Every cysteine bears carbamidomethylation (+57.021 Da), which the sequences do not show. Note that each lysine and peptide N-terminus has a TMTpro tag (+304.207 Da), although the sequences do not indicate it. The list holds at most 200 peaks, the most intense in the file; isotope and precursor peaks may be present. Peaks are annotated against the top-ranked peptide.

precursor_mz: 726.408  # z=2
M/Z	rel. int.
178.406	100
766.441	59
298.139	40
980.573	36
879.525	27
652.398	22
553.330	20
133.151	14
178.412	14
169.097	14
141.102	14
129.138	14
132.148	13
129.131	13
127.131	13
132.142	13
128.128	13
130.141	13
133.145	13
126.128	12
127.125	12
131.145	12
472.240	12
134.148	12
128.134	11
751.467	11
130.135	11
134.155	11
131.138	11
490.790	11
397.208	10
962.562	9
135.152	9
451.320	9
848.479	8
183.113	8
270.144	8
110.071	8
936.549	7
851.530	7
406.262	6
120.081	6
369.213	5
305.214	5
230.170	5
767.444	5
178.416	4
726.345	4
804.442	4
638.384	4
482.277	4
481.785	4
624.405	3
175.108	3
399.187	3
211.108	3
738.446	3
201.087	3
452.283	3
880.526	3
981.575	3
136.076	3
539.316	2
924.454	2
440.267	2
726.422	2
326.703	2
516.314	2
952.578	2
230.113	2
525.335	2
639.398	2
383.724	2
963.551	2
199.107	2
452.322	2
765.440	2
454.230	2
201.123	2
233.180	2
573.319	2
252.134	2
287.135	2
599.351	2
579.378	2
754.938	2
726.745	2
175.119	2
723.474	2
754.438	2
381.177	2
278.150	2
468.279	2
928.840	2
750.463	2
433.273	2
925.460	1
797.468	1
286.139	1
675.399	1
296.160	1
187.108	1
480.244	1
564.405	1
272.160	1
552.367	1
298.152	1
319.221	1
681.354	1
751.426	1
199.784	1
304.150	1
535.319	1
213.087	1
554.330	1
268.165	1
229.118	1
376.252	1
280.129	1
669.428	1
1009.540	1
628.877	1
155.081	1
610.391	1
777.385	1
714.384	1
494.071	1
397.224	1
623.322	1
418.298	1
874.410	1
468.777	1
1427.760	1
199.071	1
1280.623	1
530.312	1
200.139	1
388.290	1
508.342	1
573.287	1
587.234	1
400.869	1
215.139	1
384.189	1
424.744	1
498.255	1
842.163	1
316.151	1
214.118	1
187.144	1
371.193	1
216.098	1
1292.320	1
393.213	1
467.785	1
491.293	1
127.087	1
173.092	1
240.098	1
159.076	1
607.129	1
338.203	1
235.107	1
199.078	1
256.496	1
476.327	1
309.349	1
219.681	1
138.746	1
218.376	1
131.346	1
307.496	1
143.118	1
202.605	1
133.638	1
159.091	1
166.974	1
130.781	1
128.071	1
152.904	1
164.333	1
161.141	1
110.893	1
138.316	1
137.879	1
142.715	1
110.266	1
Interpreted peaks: 175.108 (y(2) +VG); 304.150 (y(3) +E); 472.240 (y(5) +PA); 573.287 (y(6) +T); 406.262 (b(1) +T); 553.330 (b(2) +F); 652.398 (b(3) +V); 766.441 (b(4) +N); 879.525 (b(5) +I); 980.573 (b(6) +T); 286.139 (y(3)-H2O); 454.230 (y(5)-H2O); 535.319 (b(2)-H2O); 962.562 (b(6)-H2O); 963.551 (b(6)-NH3); 525.335 (a(2)); 624.405 (a(3)); 738.446 (a(4)); 851.530 (a(5)); 952.578 (a(6)); 252.134 (TPA-H2O internal); 270.144 (TPA internal); 280.129 (PAE-H2O internal); 298.139 (PAE internal); 397.208 (PAEV internal); 399.187 (TPAE internal); 120.081 (immonium F); 305.214 (cleaved tag); 126.128 (reporter ion); 127.125 (reporter ion); 127.131 (reporter ion); 128.128 (reporter ion); 128.134 (reporter ion); 129.131 (reporter ion); 129.138 (reporter ion); 130.135 (reporter ion); 130.141 (reporter ion); 131.138 (reporter ion); 131.145 (reporter ion); 132.142 (reporter ion); 132.148 (reporter ion); 133.145 (reporter ion); 133.151 (reporter ion); 134.148 (reporter ion); 134.155 (reporter ion); 135.152 (reporter ion); 554.330 (b(2) iso1); 767.444 (b(4) iso1); 880.526 (b(5) iso1); 981.575 (b(6) iso1)
ID: TFVNITPAEVG (99%)
Elemental formula: C60[13C]7H107N13[15N]2O20 | Monoisotopic mass: 1450.7992 Da | Share of listed intensity explained: 58% | From protein: Profilin-1 (PFN1, P07737) | Protein positions: 39-49 | Organism: Homo sapiens | Neutral mass: 1450.801 Da | Order taken from the database: P7-A8, V10-G11

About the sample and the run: The sample comes from Homo sapiens. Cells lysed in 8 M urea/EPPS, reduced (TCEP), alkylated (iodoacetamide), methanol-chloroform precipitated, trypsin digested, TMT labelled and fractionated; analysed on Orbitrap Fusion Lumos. Digest: trypsin. Instrument and fragmentation method: Orbitrap Fusion Lumos, HCD.